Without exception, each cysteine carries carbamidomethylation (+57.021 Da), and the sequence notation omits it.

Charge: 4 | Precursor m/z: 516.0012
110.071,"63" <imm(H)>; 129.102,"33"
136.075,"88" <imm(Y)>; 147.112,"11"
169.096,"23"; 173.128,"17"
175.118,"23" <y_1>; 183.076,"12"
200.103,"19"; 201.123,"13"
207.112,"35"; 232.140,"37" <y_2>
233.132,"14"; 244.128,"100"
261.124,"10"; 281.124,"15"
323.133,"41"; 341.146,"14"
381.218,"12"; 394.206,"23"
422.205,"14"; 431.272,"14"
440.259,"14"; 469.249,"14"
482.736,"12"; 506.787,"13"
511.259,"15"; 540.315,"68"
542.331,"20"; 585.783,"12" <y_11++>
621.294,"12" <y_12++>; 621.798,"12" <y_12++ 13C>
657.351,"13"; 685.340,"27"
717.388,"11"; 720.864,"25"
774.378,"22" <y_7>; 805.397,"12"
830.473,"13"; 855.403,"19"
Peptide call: (+43.01)-REGATVYATGTHAQVEDGR [0.50]

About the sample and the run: The sample comes from Homo sapiens. Dissociation method: HCD.